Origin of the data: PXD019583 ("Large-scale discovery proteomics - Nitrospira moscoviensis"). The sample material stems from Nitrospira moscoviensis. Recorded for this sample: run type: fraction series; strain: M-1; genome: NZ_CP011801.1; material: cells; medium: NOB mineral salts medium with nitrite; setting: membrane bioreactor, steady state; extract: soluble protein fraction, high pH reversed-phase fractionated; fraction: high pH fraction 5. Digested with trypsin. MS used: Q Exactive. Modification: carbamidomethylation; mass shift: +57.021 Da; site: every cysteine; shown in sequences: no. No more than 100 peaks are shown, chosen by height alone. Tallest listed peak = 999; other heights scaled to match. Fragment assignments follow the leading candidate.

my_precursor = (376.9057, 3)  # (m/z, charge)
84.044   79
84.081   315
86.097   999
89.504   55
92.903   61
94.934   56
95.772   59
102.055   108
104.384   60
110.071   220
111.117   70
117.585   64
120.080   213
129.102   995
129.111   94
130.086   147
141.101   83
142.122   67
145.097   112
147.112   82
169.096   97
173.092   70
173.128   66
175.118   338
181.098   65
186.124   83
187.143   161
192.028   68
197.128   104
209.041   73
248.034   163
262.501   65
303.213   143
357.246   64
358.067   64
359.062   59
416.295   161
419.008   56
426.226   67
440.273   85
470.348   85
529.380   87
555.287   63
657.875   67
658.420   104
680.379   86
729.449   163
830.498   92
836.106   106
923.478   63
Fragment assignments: y1 +R 175.118; y2 +K 303.213; y3 +L 416.295; y4 +I 529.380; y5 +E 658.420; y6 +A 729.449; y7 +T 830.498; b2 +GK 186.124; b2-NH3 169.096; b3-H2O²⁺ 141.101; imm E-H2O 84.044; imm K-NH3 84.081; imm L/I 86.097; imm E 102.055
Possible peptides:
* GKLTAEILKR [near certain, 99%]
Formula: C50H93N15O14
Calculated mass: 1127.7026 Da
Cleavages seen: 8 of 9
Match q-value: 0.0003
From protein: DNA-directed RNA polymerase subunit beta (rpoB, A0A0K2GAJ6)
Residues: 1010-1019
Organism: Nitrospira moscoviensis
Neutral mass: 1127.695 Da
Residues the ladder does not order: G1-K2